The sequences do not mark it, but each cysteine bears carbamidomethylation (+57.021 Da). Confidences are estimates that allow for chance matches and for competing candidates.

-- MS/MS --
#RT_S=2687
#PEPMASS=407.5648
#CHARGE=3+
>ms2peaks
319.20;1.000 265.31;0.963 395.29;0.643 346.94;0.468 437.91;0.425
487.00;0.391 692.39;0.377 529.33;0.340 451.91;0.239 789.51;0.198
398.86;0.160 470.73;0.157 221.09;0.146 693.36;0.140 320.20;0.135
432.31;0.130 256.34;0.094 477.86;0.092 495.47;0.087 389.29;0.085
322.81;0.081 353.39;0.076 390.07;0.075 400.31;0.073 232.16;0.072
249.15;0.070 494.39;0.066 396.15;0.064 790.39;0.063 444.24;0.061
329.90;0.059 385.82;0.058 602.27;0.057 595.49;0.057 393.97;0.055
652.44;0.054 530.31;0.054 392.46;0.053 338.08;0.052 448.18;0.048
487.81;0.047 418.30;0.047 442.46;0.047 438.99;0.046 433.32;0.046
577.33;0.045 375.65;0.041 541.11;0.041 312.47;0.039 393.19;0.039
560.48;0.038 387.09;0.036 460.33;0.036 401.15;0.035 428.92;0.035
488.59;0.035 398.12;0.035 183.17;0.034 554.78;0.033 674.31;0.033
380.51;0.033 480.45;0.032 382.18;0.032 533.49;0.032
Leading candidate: TFKVTDPLSGR (prob. 99%)
Modified residues: none | Chemical formula: C54H89N15O17 | Monoisotopic mass: 1219.6561 Da | Backbone bonds with an ion: 6 of 10 | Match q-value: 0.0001
Marked peaks: {"a2": 221.09, "y2": 232.16, "b2": 249.15, "y5-H2O++": 256.34, "y5++": 265.31, "y3": 319.20, "y6++": 322.81, "b6++": 346.94, "b7++": 395.29, "y4": 432.31, "y4 13C": 433.32, "b8++": 451.91, "y9-H2O++": 477.86, "y9++": 487.00, "b9++": 495.47, "y5": 529.33, "y5 13C": 530.31, "b5": 577.33, "b6": 692.39, "b6 13C": 693.36, "b7": 789.51, "b7 13C": 790.39}

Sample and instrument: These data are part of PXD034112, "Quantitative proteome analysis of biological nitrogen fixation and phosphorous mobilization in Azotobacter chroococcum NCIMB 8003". Sample conditions: organism: Azotobacter chroococcum; strain: NCIMB 8003; material: cells. Enzyme: trypsin. Mass spectrometer: Orbitrap Fusion. Fragmentation method: CID. Fragment m/z values are accurate only to about 0.5.